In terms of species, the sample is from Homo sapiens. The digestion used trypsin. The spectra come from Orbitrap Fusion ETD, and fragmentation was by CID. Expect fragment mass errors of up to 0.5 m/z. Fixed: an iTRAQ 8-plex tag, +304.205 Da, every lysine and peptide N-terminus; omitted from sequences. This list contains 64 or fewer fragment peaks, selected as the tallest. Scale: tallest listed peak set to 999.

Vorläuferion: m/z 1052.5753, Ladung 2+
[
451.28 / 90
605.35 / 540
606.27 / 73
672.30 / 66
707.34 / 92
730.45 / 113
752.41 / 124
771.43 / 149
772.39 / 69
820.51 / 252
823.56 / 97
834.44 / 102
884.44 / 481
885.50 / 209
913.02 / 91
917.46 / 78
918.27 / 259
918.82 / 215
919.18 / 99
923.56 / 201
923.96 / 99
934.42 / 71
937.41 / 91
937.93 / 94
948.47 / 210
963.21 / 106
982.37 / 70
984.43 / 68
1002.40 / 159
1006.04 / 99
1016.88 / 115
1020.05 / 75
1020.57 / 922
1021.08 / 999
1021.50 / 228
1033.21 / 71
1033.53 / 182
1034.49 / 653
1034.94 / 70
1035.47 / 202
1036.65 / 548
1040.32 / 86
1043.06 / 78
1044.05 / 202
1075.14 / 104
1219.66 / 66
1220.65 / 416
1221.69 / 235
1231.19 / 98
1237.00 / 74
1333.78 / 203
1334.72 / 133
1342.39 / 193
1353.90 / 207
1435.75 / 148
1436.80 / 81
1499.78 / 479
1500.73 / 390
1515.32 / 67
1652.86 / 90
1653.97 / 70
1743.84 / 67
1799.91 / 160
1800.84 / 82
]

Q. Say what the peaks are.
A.
451.28: y1 +K
605.35: y3 +PG
752.41: y4 +F
823.56: y5 +A
937.41: y6 +N
1220.65: y8 +PW
1333.78: y9 +L
1652.86: y12 +YGV
672.30: b3 +M[Oxidation]YG
771.43: b4 +V
884.44: b5 +L
1499.78: b10
606.27: y3 iso1
772.39: b4 iso1
885.50: b5 iso1
1221.69: y8 iso1
1334.72: y9 iso1
1500.73: b10 iso1

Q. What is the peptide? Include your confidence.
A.
* M[Oxidation]YGVLPWNAFPGK, 0.99

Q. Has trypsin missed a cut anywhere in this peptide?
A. Zero.

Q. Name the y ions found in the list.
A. y1, y3, y4, y5, y6, y8, y9 and y12.